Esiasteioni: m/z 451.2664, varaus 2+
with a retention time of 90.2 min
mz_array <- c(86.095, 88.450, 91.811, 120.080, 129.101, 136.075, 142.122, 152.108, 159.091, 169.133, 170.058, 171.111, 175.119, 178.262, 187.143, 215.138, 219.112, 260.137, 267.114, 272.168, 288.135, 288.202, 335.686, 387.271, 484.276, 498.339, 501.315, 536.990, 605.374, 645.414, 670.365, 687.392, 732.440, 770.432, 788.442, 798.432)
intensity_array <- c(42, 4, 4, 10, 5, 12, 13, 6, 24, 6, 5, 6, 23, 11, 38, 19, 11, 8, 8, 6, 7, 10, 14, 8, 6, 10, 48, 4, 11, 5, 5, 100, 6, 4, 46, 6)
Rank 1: LTWNVLR - 0.99
PTMs: none
Chemical formula: C42H68N12O10
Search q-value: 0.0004
Measured neutral mass: 900.518 Da
Interpreted peaks: 86.095: imm(L/I), 159.091: imm(W), 175.119: y1, 187.143: a2, 215.138: b2, 260.137: int. TW-CO, 288.135: int. TW, 288.202: y2, 335.686: y5-NH3(2+), 387.271: y3, 501.315: y4, 670.365: y5-NH3, 687.392: y5, 770.432: y6-H2O, 788.442: y6

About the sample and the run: The protease here was trypsin. The experiment used HCD for fragmentation.